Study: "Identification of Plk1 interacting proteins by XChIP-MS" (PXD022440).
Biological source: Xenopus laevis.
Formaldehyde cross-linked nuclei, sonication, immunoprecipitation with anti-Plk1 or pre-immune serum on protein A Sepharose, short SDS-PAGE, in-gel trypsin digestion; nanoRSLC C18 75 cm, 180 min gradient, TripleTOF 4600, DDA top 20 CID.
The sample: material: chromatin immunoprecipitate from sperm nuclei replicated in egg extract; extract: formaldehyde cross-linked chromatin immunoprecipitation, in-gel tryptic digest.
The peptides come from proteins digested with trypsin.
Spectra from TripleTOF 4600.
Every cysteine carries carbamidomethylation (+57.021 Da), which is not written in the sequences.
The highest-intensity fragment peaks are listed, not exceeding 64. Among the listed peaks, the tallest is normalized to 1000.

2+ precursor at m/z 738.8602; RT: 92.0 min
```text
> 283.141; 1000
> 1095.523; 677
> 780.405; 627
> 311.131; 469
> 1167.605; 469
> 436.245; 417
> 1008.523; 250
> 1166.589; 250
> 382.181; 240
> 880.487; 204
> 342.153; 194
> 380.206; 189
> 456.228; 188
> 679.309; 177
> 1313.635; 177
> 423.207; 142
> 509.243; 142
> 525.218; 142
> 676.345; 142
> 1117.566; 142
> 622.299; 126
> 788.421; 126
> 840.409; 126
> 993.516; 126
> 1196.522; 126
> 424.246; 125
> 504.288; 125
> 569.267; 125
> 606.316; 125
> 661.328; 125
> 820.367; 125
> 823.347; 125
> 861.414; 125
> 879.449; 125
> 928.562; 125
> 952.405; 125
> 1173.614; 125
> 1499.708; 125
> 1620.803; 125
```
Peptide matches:
- YFASEVACLTTSK (confidence 0.99)
Modified residues: only the fixed ones; Calculated monoisotopic mass: 1475.6966 Da; Precursor mass error: +6.2 ppm; Explained intensity: 46%; Bond coverage: 7 of 12; Measured neutral mass: 1475.706 Da; Residues whose order the peaks leave open: A7-L9, T10-K13
Fragment annotation:
```text
> 283.141; 1000 <a2>
> 1095.523; 677 <y10>
> 780.405; 627 <y7>
> 311.131; 469 <?>
> 1167.605; 469 <?>
> 436.245; 417 <y4>
> 1008.523; 250 <y9>
> 1166.589; 250 <y11>
> 382.181; 240 <b3>
> 880.487; 204 <?>
> 342.153; 194 <?>
> 380.206; 189 <?>
> 456.228; 188 <?>
> 679.309; 177 <b6-H2O>
> 1313.635; 177 <y12>
> 423.207; 142 <?>
> 509.243; 142 <?>
> 525.218; 142 <?>
> 676.345; 142 <?>
> 1117.566; 142 <?>
> 622.299; 126 <?>
> 788.421; 126 <?>
> 840.409; 126 <?>
> 993.516; 126 <?>
> 1196.522; 126 <?>
> 424.246; 125 <?>
> 504.288; 125 <?>
> 569.267; 125 <?>
> 606.316; 125 <?>
> 661.328; 125 <?>
> 820.367; 125 <?>
> 823.347; 125 <?>
> 861.414; 125 <?>
> 879.449; 125 <y8>
> 928.562; 125 <?>
> 952.405; 125 <?>
> 1173.614; 125 <?>
> 1499.708; 125 <?>
> 1620.803; 125 <?>
```